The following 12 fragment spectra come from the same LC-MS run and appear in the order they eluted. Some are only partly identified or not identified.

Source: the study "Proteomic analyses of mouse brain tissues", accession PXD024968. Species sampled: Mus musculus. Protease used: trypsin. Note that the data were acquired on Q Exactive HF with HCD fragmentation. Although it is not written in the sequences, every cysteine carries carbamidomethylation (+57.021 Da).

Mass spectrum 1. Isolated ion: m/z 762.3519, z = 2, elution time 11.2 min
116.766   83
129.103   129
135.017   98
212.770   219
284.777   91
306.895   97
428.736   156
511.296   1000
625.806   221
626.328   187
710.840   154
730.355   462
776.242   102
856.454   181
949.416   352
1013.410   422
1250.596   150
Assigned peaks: {"y5": 511.296, "precursor-CH4SO²⁺": 730.355, "b8": 1013.410, "b8-CH4SO": 949.416, "y6": 626.328}
Ranking:
#1 M[+15.9949]LHDNRDDPAAPR	low

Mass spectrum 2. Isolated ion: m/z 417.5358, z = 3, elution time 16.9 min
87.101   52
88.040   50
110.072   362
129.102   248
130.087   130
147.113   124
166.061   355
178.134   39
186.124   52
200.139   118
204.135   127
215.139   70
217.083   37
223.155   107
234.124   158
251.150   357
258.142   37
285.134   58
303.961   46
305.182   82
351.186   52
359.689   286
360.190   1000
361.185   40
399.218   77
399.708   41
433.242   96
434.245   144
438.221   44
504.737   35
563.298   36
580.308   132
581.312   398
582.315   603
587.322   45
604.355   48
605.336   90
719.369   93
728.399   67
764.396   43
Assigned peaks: {"y1-H2O": 129.102, "y1-NH3": 130.087, "y1": 147.113, "a2": 215.139, "imm D": 88.040, "y5": 604.355, "y7-H2O²⁺": 438.221, "y6": 764.396, "y8²⁺": 504.737}
Ranking:
#1 LEDECSELKK	high

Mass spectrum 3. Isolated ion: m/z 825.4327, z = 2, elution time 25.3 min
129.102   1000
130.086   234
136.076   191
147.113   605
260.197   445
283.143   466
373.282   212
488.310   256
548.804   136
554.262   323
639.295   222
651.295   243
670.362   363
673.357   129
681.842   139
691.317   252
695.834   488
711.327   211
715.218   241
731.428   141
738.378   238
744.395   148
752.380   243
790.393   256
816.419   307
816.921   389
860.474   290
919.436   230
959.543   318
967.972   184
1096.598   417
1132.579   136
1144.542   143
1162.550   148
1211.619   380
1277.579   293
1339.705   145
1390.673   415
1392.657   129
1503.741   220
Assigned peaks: {"y1-H2O": 129.102, "y1": 147.113, "b11²⁺": 695.834, "a2": 283.143, "y2": 260.197, "y9": 1096.598, "b11": 1390.673, "precursor-NH3²⁺": 816.921, "y10": 1211.619, "y11²⁺": 670.362, "b4": 554.262, "y8": 959.543, "precursor-H2O²⁺": 816.419, "b10": 1277.579, "y7": 860.474, "b6": 790.393, "y4": 488.310, "b5": 691.317, "b12²⁺": 752.380, "y1-NH3": 130.086, "b7": 919.436, "b10²⁺": 639.295, "b12": 1503.741, "y3": 373.282, "imm Y": 136.076, "b9": 1162.550, "y11": 1339.705, "b9-H2O": 1144.542, "y6": 731.428, "y9²⁺": 548.804}
Ranking:
#1 YFKDHVEKDDIIK	very high

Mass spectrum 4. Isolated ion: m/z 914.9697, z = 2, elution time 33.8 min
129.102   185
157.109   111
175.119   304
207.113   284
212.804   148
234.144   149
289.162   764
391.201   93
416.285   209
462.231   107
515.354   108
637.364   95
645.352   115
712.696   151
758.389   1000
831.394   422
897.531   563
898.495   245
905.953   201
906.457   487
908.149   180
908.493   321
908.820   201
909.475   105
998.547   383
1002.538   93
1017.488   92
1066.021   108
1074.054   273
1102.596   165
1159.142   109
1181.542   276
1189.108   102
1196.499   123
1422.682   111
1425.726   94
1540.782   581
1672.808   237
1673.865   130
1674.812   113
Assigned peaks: {"y3": 289.162, "b13": 1540.782, "precursor-NH3²⁺": 906.457, "y8": 831.394, "b8": 998.547, "y1": 175.119, "y15": 1672.808, "precursor-H2O²⁺": 905.953, "y11": 1196.499, "y13": 1422.682, "y1-H2O": 157.109, "b12": 1425.726}
Ranking:
#1 RHILIYSDVAQEDGGR	high

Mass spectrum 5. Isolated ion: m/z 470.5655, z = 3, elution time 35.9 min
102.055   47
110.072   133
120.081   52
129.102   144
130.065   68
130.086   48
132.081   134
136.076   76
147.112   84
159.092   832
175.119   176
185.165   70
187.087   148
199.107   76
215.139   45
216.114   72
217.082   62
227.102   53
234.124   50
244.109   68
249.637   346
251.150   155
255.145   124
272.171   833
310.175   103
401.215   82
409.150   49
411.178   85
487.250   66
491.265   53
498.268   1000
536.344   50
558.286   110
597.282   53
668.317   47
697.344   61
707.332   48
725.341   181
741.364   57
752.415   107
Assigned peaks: {"y4": 498.268, "y2": 272.171, "imm W": 159.092, "y4²⁺": 249.637, "b7": 725.341, "y1": 175.119, "b2": 251.150, "imm H": 110.072, "y2-NH3": 255.145, "b3": 411.178, "y3": 401.215, "int. PE-CO": 199.107, "int. GW-CO": 216.114, "int. GW": 244.109, "a7": 697.344, "y6": 741.364, "b5": 597.282, "int. PE": 227.102, "b7-H2O": 707.332, "b6": 668.317, "imm E": 102.055}
Ranking:
#1 LHCSVAGWPEPR as its M+1 isotope	high

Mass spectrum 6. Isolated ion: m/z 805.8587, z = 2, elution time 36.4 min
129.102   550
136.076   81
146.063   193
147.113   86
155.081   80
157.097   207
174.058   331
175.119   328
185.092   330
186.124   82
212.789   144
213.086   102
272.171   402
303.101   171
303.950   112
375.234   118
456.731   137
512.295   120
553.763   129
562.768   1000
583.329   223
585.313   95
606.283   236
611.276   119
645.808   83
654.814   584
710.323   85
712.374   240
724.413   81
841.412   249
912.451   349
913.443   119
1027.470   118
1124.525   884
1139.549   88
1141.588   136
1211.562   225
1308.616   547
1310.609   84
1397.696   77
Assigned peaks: {"y10²⁺": 562.768, "y10": 1124.525, "y12²⁺": 654.814, "y12": 1308.616, "y8": 912.451, "b1": 174.058, "int. PS": 185.092, "y1": 175.119, "y7": 841.412, "y6": 712.374, "y11²⁺": 606.283, "y11": 1211.562, "y5": 583.329, "int. PS-CO": 157.097, "a1": 146.063, "b2": 303.101, "y8²⁺": 456.731, "y10-H2O²⁺": 553.763, "y4": 512.295, "y9": 1027.470, "y3": 375.234, "int. PD": 213.086, "y13-H2O²⁺": 710.323, "y12-H2O²⁺": 645.808}
Ranking:
#1 [+42.0106]-MEPSPDAEEAHTVR	very high

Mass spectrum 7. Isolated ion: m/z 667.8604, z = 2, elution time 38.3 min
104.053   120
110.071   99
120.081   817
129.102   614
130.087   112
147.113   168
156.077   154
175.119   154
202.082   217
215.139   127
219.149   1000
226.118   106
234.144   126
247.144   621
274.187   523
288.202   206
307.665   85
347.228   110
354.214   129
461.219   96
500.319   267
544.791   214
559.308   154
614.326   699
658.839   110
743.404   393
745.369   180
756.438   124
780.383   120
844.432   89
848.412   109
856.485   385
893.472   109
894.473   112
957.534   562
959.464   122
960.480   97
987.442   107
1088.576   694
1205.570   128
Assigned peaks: {"a2": 219.149, "imm F": 120.081, "y10": 1088.576, "b2": 247.144, "y1-H2O": 129.102, "y9": 957.534, "y7": 743.404, "y8": 856.485, "y5": 500.319, "y10²⁺": 544.791, "y1": 147.113, "int. PAGK": 354.214, "int. TI": 215.139, "imm M": 104.053, "y1-NH3": 130.087, "int. PAG": 226.118, "b4-H2O": 461.219}
Ranking:
#1 FVMTIENPAGKK	very high
Likely also present: SNTPIKVDGKDVMPEVNR [z=3] - y1 175.119, b2 202.082, y5 614.326, y6 745.369, y7 844.432, y8 959.464

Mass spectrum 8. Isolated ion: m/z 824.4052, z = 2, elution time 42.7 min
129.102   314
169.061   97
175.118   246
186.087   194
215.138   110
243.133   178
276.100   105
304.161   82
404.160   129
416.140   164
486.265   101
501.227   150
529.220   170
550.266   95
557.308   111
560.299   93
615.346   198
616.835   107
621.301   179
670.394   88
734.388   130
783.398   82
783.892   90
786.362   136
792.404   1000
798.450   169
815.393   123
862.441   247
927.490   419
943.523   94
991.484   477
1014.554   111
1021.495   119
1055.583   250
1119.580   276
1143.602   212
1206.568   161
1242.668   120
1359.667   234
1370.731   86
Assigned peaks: {"precursor-CH4SO²⁺": 792.404, "y8": 991.484, "y8-CH4SO": 927.490, "y9": 1119.580, "y9-CH4SO": 1055.583, "y7": 862.441, "y1": 175.118, "b2": 186.087, "y5": 621.301, "b5": 529.220, "y7-CH4SO": 798.450, "b4": 416.140, "a5": 501.227, "b7": 786.362, "y6": 734.388, "precursor-H2O²⁺": 815.393, "y10²⁺": 616.835, "y4-CH4SO": 486.265, "b2-NH3": 169.061, "y4": 550.266, "y9²⁺": 560.299, "y2": 304.161}
Ranking:
#1 GQDDLKEQLAM[+15.9949]VER	very high

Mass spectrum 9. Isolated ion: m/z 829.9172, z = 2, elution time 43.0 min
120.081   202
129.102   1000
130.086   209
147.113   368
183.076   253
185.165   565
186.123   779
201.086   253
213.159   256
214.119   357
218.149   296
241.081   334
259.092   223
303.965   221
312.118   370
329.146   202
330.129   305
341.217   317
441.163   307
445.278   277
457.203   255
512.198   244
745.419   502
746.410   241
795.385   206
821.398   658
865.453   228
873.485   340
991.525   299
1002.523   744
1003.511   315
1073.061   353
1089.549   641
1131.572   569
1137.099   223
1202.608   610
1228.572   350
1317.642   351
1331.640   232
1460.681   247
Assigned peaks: {"y1-H2O": 129.102, "a2": 186.123, "y8": 1002.523, "precursor-NH3²⁺": 821.398, "y9": 1089.549, "y10": 1202.608, "y1": 147.113, "b2": 214.119, "y11": 1317.642, "b4": 457.203, "y7": 865.453, "y1-NH3": 130.086, "imm F": 120.081}
Ranking:
#1 NVQDISHFHSSFLK	very high

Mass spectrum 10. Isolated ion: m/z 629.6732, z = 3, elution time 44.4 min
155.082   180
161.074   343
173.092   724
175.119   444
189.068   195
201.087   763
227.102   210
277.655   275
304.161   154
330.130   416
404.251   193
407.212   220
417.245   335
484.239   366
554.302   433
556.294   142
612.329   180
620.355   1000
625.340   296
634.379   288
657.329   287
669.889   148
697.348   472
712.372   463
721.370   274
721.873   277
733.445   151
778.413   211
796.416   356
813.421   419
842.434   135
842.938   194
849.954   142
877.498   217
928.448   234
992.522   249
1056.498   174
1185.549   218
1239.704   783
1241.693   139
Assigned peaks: {"b7": 697.348, "b8": 796.416, "y6": 634.379, "y10": 992.522, "y9": 877.498, "b8-H2O": 778.413, "y7": 733.445}
Ranking:
#1 GGKPEEVVVDGSVSSTVLK	high

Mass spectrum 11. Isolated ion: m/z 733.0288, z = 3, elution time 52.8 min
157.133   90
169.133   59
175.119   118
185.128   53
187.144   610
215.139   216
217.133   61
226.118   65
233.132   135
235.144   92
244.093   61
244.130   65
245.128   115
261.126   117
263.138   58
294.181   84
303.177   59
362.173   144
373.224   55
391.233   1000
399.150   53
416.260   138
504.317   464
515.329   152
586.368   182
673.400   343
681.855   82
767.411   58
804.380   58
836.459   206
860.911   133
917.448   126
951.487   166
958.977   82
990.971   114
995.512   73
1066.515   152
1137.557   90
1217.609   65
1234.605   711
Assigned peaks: {"y3-H2O": 391.233, "b7-H2O": 836.459, "b8-NH3": 951.487, "y9": 1066.515, "y14²⁺": 860.911, "y15²⁺": 917.448, "b2-H2O": 245.128, "a2": 235.144, "y16-H2O²⁺": 958.977, "b2": 263.138, "y13²⁺": 804.380}
Ranking:
#1 YVTLIYTNYENGKNDYVK	high

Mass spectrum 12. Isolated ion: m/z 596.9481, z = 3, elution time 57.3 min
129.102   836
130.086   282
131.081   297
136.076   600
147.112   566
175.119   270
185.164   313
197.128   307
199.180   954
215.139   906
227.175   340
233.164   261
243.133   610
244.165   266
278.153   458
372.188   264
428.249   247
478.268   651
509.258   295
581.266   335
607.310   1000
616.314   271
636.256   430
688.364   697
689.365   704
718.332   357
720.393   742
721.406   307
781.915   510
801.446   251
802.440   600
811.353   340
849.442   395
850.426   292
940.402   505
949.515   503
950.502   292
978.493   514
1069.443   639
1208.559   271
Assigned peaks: {"y5": 607.310, "y1-H2O": 129.102, "y6": 720.393, "y4": 478.268, "b10": 1069.443, "y1": 147.112, "b9": 940.402, "y2": 278.153, "y7": 849.442, "b8": 811.353, "b6": 581.266, "a2": 131.081, "y1-NH3": 130.086, "y10": 1208.559}
Ranking:
#1 ASGEHVTEEEIESLMK	very high